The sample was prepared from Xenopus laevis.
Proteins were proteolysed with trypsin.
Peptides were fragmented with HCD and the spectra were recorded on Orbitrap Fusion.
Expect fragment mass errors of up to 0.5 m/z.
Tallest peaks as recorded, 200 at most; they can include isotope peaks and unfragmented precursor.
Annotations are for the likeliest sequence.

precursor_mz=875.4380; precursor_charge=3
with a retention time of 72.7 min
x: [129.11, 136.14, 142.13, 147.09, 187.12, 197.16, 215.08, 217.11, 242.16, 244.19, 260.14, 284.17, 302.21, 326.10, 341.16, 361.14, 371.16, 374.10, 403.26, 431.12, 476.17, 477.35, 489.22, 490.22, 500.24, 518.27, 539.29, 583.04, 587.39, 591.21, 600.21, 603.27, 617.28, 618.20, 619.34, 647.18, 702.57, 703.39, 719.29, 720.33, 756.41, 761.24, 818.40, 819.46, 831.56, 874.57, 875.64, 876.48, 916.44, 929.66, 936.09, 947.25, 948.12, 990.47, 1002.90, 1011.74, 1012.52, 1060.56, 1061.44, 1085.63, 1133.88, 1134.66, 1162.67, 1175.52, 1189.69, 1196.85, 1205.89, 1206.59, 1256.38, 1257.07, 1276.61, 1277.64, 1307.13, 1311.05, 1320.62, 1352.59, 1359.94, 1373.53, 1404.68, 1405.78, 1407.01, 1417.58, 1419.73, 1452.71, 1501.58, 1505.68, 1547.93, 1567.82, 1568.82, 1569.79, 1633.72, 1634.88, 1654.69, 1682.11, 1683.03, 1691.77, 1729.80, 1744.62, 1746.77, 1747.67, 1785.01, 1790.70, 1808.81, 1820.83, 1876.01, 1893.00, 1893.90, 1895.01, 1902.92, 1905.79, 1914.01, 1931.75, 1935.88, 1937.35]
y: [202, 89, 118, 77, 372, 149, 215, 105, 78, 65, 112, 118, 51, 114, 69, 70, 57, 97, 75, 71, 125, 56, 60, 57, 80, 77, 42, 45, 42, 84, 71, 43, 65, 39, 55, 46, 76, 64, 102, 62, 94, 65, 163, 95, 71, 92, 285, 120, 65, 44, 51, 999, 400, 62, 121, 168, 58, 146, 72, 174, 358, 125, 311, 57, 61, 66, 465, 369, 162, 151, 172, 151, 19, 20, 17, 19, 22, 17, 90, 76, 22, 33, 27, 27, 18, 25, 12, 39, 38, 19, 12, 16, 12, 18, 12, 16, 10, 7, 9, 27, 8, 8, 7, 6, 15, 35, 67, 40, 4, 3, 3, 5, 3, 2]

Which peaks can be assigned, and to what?
129.11 y_1-H2O | 136.14 Y immonium | 147.09 y_1 | 187.12 a_2 | 197.16 b_2-H2O | 215.08 b_2 | 242.16 y_2-H2O | 260.14 y_2 | 284.17 b_3-H2O | 302.21 b_3 | 341.16 b_4-H2O | 371.16 y_3-H2O | 476.17 y_4 | 591.21 y_5 | 603.27 b_6 | 719.29 y_6 | 720.33 y_6 iso1 | 756.41 y_19 3+ | 818.40 y_7 | 819.46 y_7 iso1 | 916.44 a_9 | 947.25 y_16 2+ or y_8 | 1002.90 y_17-NH3 2+ or y_17-H2O 2+ | 1011.74 y_17 2+ | 1060.56 y_9 | 1061.44 y_9 iso1 | 1133.88 y_19 2+ | 1189.69 y_10 | 1205.89 y_21 2+ | 1256.38 y_22 2+ | 1276.61 y_11 | 1277.64 y_11 iso1 | 1404.68 y_12 | 1405.78 y_12 iso1 | 1417.58 b_13-H2O | 1567.82 y_13 | 1568.82 y_13 iso1 | 1893.00 y_16

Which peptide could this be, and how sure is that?
ITSGPFEPDLYKSELEVQDSELK - 99%